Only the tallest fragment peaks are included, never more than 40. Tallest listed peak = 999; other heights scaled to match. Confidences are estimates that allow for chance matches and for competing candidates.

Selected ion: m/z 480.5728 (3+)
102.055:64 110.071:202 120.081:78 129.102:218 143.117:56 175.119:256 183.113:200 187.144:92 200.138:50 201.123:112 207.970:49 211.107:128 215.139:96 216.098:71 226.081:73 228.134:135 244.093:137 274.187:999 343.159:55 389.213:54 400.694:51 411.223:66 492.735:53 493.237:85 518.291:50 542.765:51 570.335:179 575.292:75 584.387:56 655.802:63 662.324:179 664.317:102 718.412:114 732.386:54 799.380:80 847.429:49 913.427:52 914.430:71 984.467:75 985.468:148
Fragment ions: [(102.055, "E immonium"), (110.071, "H immonium"), (175.119, "y1"), (200.138, "a2"), (211.107, "b2-NH3"), (216.098, "internal NE-CO"), (226.081, "internal NE-H2O"), (228.134, "b2"), (244.093, "internal NE"), (274.187, "y2"), (343.159, "internal NEV"), (389.213, "y3"), (492.735, "y8^2"), (575.292, "y4"), (662.324, "y5"), (799.380, "y6"), (913.427, "y7"), (984.467, "y8")]
Shortlist:
- LNEVANHSWDVR 99%
Modified residues: none; Molecular formula: C62H94N20O20; From protein: Mycothiol-dependent maleylpyruvate isomerase metal-binding domain-containing protein (RAM_20120, A0A9R0U9C2); Species: Amycolatopsis mediterranei; Measured neutral mass: 1438.697 Da; Order not shown by the fragments: L1-N2, E3-V4

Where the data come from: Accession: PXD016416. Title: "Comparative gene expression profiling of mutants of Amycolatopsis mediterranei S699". The sample derives from Amycolatopsis mediterranei S699. Conditions of this sample: material: cells. The enzyme used for digestion was trypsin. Instrument = Q Exactive.